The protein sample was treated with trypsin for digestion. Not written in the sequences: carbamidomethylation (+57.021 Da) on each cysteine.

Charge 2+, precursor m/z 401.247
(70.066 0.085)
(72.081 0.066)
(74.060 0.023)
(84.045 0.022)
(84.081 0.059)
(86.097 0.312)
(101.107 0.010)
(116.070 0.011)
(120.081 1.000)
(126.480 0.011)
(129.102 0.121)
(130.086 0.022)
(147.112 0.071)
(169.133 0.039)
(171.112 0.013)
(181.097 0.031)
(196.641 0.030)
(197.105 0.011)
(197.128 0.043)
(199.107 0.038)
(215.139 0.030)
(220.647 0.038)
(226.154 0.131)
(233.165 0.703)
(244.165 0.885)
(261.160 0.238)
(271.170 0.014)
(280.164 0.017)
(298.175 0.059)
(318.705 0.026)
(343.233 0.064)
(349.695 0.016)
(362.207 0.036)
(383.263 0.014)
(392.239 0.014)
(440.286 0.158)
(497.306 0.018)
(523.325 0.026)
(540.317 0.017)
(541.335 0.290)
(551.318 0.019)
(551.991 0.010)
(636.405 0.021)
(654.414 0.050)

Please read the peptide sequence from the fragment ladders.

Precursor m/z 401.247 at 2+ works out to 800.479 Da neutral mass.

y ions read from the C-terminal end; the starting point is water plus a proton (19.018):
y1 147.112: +128.094 = K
y2 244.165: +97.053 = P
y3 343.233: +99.068 = V
y4 440.286: +97.053 = P
y5 541.335: +101.049 = T
y6 654.414: +113.079 = L/I
MH+ minus the last y ion: 147.07 = F

From a start of one proton (1.007), the b ions read from the N-terminal end:
b2 261.160: +260.153 = maybe F + L/I; order not shown
b3 362.207: +101.047 = T

Match: FLTPVPK, calculated mass 800.480 Da. The ladders do not distinguish L from I.

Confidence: high, 99%
Ions assigned:
120.081,F immonium
244.165,y2
233.165,a2
86.097,L/I immonium
541.335,y5
261.160,b2
440.286,y4
226.154,y2-H2O
129.102,y1-H2O
70.066,P immonium
147.112,y1
72.081,V immonium
343.233,y3
84.081,K-NH3 immonium
298.175,int(TPV)
654.414,y6
197.128,int(PV)
169.133,int(PV-CO)
220.647,y4++
199.107,int(TP)
362.207,b3
181.097,int(TP-H2O)
215.139,int(LT)
318.705,y6-H2O++
523.325,y5-H2O
74.060,T immonium
130.086,y1-NH3
636.405,y6-H2O
540.317,b5-H2O
280.164,int(TPV-H2O)
271.170,y5++
392.239,precursor-H2O++
171.112,int(TP-CO)
101.107,K immonium